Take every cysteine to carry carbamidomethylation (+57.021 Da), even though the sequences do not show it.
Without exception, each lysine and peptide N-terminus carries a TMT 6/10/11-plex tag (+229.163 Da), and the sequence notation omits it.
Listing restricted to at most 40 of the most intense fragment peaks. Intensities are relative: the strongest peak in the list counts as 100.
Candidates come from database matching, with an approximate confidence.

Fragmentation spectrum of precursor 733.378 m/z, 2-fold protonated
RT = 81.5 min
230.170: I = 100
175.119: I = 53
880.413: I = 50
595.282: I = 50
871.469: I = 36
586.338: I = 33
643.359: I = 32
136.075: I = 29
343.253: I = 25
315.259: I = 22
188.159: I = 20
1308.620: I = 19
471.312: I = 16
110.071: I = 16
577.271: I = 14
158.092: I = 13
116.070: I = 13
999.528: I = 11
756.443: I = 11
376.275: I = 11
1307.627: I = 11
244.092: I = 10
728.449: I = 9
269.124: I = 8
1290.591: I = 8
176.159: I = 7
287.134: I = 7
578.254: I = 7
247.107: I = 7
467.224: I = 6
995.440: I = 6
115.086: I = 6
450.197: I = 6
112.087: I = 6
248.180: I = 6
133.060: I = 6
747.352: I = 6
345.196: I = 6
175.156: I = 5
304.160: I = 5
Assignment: LQDGLDQYER
Certainty: 0.99
Chemical formula: C60[13C]4H101N16[15N]O22
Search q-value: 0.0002
Species: Homo sapiens
Neutral mass: 1464.741 Da
Peak labels: {"tag ion": 230.170, "y1": 175.119, "y7": 880.413, "y4": 595.282, "b6": 871.469, "b3": 586.338, "b4": 643.359, "imm Y": 136.075, "b1": 343.253, "a1": 315.259, "b2": 471.312, "y4-H2O": 577.271, "y1-NH3": 158.092, "b7": 999.528, "b5": 756.443, "internal QD": 244.092, "a5": 728.449, "y2-NH3": 287.134, "y4-NH3": 578.254, "y3": 467.224, "y8": 995.440, "y3-NH3": 450.197, "imm R-NH3": 112.087, "y2": 304.160}

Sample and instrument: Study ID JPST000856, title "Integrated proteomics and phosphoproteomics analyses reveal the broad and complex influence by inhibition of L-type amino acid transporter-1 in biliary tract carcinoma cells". Sample source (organism): Homo sapiens. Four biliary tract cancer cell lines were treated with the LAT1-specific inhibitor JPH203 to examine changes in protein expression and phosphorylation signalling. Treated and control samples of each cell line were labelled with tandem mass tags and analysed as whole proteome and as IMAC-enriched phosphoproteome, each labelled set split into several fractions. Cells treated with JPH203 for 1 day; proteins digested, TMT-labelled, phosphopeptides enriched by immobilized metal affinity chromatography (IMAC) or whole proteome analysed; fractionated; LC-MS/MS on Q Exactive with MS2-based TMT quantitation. Proteolytic enzyme: trypsin. MS used: Q Exactive.